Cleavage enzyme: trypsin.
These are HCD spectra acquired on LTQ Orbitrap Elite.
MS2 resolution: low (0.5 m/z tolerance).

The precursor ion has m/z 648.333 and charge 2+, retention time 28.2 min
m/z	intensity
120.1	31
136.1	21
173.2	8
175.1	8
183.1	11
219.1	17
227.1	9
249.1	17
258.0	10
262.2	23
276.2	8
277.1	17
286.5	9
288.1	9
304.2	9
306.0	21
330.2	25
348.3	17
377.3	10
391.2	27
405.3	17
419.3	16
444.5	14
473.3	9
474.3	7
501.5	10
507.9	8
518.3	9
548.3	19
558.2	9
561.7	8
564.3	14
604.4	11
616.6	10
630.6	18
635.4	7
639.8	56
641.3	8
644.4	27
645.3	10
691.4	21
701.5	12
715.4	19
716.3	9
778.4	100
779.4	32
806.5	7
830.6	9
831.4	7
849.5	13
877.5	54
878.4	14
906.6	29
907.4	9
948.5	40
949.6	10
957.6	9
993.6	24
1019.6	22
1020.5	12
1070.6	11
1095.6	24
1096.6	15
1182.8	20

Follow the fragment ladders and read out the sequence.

In neutral form, the 2+ precursor at m/z 648.333 has a mass of 1294.651 Da.

Reading the y ions from the C-terminus, with water plus a proton (19.018) as the start:
y1 175.1: +156.1 = R
y2 262.2: +87.1 = S
y3 377.3: +115.1 = D
y5 604.4: +227.1 = tentatively A + R, or K/Q + V, or L/I + N, order unknown
y6 691.4: +87.0 = S
y7 778.4: +87.0 = S
y8 877.5: +99.1 = V
y9 948.5: +71.0 = A
y10 1095.6: +147.1 = F
y11 1182.8: +87.2 = S
Beyond the last y ion, up to the whole peptide (MH+): 112.9 = L/I

b series, reading in from the N-terminus, initial value a proton (1.007):
b ion 348.3: +347.3 = an unassigned stretch
b ion 419.3: +71.0 = A
b ion 518.3: +99.0 = V

Reading, N- to C-terminus: LSFAVSS[gap 227.1]DSR (unresolved stretches are given as masses). Read L as L or I.

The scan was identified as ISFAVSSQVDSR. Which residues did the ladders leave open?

227.1 Da is QV, whose residues add up to 227.127.
Its calculated mass is 1294.652 Da, and the precursor gives 1294.651.

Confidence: secure
Annotation: 778.4 = y7 | 877.5 = y8 | 948.5 = y9 | 779.4 = y7 isotope | 120.1 = imm F | 391.2 = a4 | 330.2 = b3-H2O | 1095.6 = y10 | 262.2 = y2 | 691.4 = y6 | 1182.8 = y11 | 548.3 = y10++ | 348.3 = b3 | 419.3 = b4 | 1096.6 = y10 isotope | 878.4 = y8 isotope | 604.4 = y5 | 183.1 = b2-H2O | 949.6 = y9 isotope | 377.3 = y3 | 518.3 = b5 | 175.1 = y1 | 173.2 = a2